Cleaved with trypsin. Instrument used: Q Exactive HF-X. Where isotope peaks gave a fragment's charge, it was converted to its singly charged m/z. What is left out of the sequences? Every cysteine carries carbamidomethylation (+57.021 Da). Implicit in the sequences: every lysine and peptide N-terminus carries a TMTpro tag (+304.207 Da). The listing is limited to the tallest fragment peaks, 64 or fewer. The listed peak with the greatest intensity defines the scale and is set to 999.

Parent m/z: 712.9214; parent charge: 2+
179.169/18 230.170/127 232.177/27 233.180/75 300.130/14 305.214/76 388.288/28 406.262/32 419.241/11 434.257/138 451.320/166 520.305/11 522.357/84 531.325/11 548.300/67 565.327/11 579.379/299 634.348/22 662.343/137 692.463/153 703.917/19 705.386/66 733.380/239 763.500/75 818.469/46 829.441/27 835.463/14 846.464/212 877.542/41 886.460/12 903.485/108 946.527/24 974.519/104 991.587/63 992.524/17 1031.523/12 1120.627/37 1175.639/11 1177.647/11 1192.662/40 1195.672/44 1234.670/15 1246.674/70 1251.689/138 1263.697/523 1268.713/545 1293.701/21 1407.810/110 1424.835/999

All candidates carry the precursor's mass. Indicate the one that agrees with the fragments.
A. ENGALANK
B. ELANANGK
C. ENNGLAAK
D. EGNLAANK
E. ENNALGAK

Option E. In terms of matched b and y ions, the counts are 6 for A, 4 for B, 10 for C, 4 for D and 14 for E.

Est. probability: 99%
Fragment ions: 300.130 int NNA | 305.214 cleaved tag | 406.262 a1 | 434.257 b1 | 451.320 y1 | 520.305 a2 | 522.357 y2 | 548.300 b2 | 579.379 y3 | 634.348 a3 | 662.343 b3 | 692.463 y4 | 703.917 parent-18^2 | 705.386 a4 | 733.380 b4 | 763.500 y5 | 818.469 a5 | 829.441 b5-17 | 846.464 b5 | 877.542 y6 | 886.460 b6-17 | 903.485 b6 | 946.527 a7 | 974.519 b7 | 991.587 y7 | 1424.835 parent